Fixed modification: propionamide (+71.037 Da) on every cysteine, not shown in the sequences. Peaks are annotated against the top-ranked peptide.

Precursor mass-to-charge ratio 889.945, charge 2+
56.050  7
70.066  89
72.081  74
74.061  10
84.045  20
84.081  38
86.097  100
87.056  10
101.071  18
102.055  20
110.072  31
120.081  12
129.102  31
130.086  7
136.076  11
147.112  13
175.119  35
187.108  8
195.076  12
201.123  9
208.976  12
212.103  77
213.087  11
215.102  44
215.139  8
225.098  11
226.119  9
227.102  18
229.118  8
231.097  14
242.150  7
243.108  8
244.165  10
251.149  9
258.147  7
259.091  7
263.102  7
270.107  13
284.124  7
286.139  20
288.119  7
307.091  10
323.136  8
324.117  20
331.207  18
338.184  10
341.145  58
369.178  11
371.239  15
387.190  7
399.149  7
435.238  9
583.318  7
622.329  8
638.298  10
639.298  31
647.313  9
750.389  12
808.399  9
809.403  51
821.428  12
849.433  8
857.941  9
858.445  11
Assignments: y1 +R = 175.119, y3 +IM(ox) = 435.238, y5 +PD = 647.313, b2 +NP = 212.103, b3 +E = 341.145, y3-64 = 371.239, y5-64 = 583.318, b2-17 = 195.076, b3-18 = 323.136, b3-17 = 324.117, a1 = 87.056, parent-64^2 = 857.941, internal ISH = 338.184, immonium P = 70.066, immonium E-18 = 84.045, immonium L/I = 86.097, immonium E = 102.055, immonium H = 110.072, parent-64^2 M+1 = 858.445
ID: NPEISHLLNNPDIM(ox)R
Estimated confidence: probable, 90%
Modified residues: oxidation on M14; Formula: C75H123N23O25S; Monoisotopic mass: 1777.8781 Da; Cleavages seen: 5 of 14; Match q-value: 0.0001; Protein match: Ubiquilin-2 (UBQLN2, Q9UHD9); Measured neutral mass: 1777.875 Da; Stretches of unproven order: N1-P2, I4-N10, P11-D12, I13-M14
Likely also present: VDATEESDLAQQYGVR [z=2] - b2 = 215.102, b3 = 286.139, y3 = 331.207, b4 = 387.190, y5 = 622.329, y6 = 750.389, y7 = 821.428

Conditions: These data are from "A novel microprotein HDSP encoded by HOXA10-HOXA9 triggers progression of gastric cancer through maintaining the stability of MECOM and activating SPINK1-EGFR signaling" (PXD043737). The sample under study is from Homo sapiens. Proteolysis: trypsin. Fragmentation: HCD; instrument: Q Exactive HF.